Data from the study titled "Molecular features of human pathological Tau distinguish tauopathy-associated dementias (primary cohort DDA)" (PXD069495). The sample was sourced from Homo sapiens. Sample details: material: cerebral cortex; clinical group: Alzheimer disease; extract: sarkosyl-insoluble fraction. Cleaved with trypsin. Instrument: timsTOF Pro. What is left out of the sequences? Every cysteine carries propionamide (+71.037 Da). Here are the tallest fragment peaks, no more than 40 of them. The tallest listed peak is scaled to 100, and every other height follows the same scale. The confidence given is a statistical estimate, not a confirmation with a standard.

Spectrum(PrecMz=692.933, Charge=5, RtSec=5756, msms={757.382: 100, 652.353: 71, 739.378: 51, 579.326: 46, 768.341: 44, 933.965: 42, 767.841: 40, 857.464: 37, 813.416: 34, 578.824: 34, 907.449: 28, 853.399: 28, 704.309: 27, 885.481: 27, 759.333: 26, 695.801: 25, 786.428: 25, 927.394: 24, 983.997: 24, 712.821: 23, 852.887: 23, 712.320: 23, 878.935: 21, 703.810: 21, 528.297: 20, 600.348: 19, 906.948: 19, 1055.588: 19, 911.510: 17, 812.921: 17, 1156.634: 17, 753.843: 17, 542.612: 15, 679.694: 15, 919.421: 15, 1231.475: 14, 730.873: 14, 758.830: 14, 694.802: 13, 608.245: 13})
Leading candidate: EGSTHNWQHITDQIGMFCFTGLKPEQVER via the M+1 peak
Confidence: probable
Lower-ranked matches: -
Calculated mass: 3458.6136 Da
Backbone bonds with an ion: 11 of 28
Protein match: Aspartate aminotransferase, mitochondrial (GOT2, P00505)
Residues: 365-393
Protein's organism: Homo sapiens
Neutral mass: 3459.629 Da (M+1 peak)
Stretches of unproven order: E1-D12, G21-L22, P24-R29
Labelled peaks: 528.30 (y(9)^2), 578.82 (y(10)^2), 579.33 (y(10)^2 iso1), 608.25 (b(6)-H2O), 652.35 (y(11)^2), 694.80 (b(12)-H2O^2), 703.81 (b(12)^2), 704.31 (b(12)^2 iso1), 730.87 (y(12)-NH3^2), 739.38 (y(12)^2), 757.38 (y(6)), 758.83 (b(13)-H2O^2), 759.33 (b(13)-NH3^2), 767.84 (b(13)^2), 768.34 (b(13)^2 iso1), 812.92 (y(13)^2), 813.42 (y(13)^2 iso1), 852.89 (b(15)^2), 885.48 (y(7)), 906.95 (y(15)^2), 907.45 (y(15)^2 iso1), 1055.59 (y(9)), 1156.63 (y(10))